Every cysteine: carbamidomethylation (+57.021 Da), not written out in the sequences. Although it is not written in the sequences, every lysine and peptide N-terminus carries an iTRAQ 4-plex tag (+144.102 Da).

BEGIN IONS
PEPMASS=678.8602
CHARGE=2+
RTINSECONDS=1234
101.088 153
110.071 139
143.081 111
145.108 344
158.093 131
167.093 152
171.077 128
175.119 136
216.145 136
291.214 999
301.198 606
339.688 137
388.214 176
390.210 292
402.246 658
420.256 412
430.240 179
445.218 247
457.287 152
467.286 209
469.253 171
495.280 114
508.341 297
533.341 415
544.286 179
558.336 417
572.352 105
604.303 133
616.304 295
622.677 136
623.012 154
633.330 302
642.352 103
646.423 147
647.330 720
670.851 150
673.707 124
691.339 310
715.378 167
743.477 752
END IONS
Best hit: VNHFVPEAGSR
Conf.: 90%
Molecular formula: C57[13C]3H93N18[15N]O17
Monoisotopic mass: 1355.7068 Da
Matched intensity: 18%
Cleavages seen: 5 of 10
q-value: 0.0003
Taxon: Homo sapiens
Matched peaks:
Imm-H 110.071
intact tag 145.108
y1-NH3 158.093
y1 175.119
y4 390.210
a3 467.286
b3 495.280
y6 616.304
b4 642.352
y7 715.378

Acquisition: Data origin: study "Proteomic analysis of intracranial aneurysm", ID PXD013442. Taxonomy: Homo sapiens. The sample: material: brain vessel tissue; groups in itraq mix: control and three intracranial aneurysm subgroups (pooled). Digested with trypsin. The instrument was LTQ Orbitrap, and the fragmentation method was HCD.